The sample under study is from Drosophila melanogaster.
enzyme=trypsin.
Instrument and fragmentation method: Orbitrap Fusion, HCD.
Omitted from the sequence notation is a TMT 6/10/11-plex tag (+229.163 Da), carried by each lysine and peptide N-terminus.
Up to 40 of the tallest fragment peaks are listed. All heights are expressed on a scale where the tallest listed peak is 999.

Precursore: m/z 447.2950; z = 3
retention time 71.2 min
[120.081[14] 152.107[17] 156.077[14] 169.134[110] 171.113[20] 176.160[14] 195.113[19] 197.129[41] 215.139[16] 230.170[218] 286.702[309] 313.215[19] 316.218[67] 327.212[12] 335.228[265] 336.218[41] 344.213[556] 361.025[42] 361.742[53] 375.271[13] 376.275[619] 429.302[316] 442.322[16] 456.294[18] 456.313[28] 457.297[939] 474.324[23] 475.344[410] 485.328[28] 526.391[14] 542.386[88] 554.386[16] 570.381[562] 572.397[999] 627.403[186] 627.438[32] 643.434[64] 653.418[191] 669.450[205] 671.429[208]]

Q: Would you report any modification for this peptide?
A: No.

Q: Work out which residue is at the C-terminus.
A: K = lysine.

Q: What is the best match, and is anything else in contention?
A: NLLTPPVK
Estimated probability: 99%
Close rivals: n/a

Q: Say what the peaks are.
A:
376.275 y1+
475.344 y2+
572.397 y3+
286.702 y3++
669.450 y4+
335.228 y4++
344.213 b1+
457.297 b2+
570.381 b3+
671.429 b4+
554.386 y3-H2O+
653.418 b4-H2O+
316.218 a1+
429.302 a2+
542.386 a3+
643.434 a4+
169.134 int. PV-CO
195.113 int. PP
197.129 int. PV
215.139 int. LT
230.170 whole tag

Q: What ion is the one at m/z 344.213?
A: Ion b1+ is the peak at m/z 344.213: the first residue (N), charge 1+.

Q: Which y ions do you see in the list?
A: y1, y2, y3 and y4.

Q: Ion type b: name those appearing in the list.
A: b1, b2, b3 and b4.

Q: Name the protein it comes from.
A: Carboxypeptidase D (svr, P42787), residues 88 to 95.